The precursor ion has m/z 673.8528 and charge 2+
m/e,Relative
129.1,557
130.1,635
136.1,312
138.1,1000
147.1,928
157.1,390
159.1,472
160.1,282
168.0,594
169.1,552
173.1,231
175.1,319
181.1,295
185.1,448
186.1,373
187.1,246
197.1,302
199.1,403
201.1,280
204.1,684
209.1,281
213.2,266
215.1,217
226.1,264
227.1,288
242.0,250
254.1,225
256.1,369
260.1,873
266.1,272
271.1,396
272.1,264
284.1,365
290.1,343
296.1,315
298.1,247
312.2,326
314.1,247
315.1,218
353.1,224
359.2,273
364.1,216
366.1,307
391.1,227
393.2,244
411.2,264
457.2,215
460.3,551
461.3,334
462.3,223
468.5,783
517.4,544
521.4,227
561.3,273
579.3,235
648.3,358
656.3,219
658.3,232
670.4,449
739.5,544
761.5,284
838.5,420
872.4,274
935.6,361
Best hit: EPSPVS(ph)PITVLK
Reliability: 99%
Elemental formula: C58H100N13O21P | Monoisotopic mass: 1345.6894 Da | Mass error: +1.2 ppm | Backbone bonds with an ion: 8 of 11 | Observed mass: 1345.691 Da | Order not fixed by the main ion series: E1-P2, V5-S6, P7-I8
Peak identities:
* 129.1 = y1-H2O
* 147.1 = y1
* 199.1 = a2
* 209.1 = b2-H2O
* 227.1 = b2
* 242.0 = y2-H2O
* 260.1 = y2
* 296.1 = b3-H2O
* 314.1 = b3
* 359.2 = y3
* 393.2 = b4-H2O
* 411.2 = b4
* 460.3 = y4
* 517.4 = y9^2+
* 579.3 = b6-H3PO4
* 670.4 = y6
* 739.5 = y7-H3PO4
* 838.5 = y8-H3PO4
* 935.6 = y9-H3PO4

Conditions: The sample material stems from Mus musculus. MS used: Orbitrap Fusion Lumos. The fragment scans are low resolution (about ±0.5 m/z).